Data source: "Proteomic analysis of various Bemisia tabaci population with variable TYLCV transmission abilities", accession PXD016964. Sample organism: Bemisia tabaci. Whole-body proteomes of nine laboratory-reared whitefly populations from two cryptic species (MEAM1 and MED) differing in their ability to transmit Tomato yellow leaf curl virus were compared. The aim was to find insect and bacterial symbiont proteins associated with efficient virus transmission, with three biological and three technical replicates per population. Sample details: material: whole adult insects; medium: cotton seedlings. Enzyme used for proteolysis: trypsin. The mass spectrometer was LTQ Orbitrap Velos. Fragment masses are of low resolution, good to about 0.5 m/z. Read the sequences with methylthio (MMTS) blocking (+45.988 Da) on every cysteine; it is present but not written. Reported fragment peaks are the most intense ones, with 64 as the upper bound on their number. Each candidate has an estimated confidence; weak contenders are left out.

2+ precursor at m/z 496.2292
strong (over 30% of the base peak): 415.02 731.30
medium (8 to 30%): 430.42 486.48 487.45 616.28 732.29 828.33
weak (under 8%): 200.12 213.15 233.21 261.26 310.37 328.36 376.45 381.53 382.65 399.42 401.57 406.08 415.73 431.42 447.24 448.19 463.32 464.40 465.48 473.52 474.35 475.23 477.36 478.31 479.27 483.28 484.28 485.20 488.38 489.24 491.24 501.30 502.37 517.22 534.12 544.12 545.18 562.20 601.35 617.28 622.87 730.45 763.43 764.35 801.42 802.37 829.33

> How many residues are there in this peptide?
It has 9 residues.

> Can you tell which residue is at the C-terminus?
R (arginine).

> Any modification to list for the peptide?
None.

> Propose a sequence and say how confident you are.
YPDDAPSAR
Probability correct: 99%

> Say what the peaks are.
415.02: y8(2+)
731.30: y7
430.42: y4
616.28: y6
732.29: y7 iso1
828.33: y8
501.30: y5
261.26: b2
562.20: b5
233.21: a2
431.42: y4 iso1
484.28: y5-17
617.28: y6 iso1
829.33: y8 iso1
502.37: y5 iso1